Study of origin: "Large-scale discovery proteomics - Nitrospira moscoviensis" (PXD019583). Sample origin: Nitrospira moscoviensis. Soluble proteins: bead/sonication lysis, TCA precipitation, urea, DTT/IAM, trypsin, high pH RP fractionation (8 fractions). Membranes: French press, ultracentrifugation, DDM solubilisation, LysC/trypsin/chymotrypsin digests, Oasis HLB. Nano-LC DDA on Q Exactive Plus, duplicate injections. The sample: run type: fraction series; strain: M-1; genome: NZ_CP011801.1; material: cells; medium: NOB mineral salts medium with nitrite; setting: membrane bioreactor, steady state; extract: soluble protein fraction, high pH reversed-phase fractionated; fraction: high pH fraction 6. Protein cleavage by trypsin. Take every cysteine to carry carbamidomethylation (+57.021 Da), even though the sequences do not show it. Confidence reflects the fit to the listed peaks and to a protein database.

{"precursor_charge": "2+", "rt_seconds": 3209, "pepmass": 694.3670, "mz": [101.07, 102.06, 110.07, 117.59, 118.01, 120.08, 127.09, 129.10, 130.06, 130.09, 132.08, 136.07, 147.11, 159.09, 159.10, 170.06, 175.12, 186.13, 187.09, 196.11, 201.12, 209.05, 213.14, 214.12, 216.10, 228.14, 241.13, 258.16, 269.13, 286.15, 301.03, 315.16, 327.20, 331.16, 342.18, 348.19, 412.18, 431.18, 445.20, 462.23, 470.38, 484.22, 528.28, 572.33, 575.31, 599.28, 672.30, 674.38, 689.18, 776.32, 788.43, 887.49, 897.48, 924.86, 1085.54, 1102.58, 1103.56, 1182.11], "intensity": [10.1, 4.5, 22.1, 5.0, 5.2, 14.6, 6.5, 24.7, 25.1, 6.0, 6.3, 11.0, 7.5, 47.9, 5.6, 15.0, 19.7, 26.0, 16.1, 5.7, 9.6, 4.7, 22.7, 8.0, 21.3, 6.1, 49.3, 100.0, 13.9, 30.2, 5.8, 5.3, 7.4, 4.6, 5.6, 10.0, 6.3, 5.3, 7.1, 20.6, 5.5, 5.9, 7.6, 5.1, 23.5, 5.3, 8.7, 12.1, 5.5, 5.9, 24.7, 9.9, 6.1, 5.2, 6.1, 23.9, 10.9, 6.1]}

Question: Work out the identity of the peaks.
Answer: {"258.16": "a2+", "159.09": "W immonium", "286.15": "b2+", "129.10": "y1-H2O+", "788.43": "y7+", "1102.58": "y10+", "575.31": "y5+", "216.10": "internal-TN", "462.23": "y4+", "674.38": "y6+", "348.19": "y3+", "887.49": "y8+", "201.12": "internal-VT", "214.12": "internal-NV", "147.11": "y1+", "327.20": "internal-NVL", "445.20": "y4-NH3+", "228.14": "internal-LN", "1085.54": "y10-NH3+", "130.09": "y1-NH3+", "484.22": "b4-NH3+", "315.16": "internal-VTN", "331.16": "y3-NH3+"}

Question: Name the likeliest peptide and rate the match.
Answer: {"WVTNVNVLNNSK": "99%"}

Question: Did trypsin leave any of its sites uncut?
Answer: There are none.

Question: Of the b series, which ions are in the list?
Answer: b2.

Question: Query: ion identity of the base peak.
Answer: m/z 258.16 = a2+; the first 2 residues (WV), charge 1+, minus CO.

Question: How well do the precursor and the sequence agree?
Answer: The calculated m/z is 694.3701, so the error is -4.4 ppm.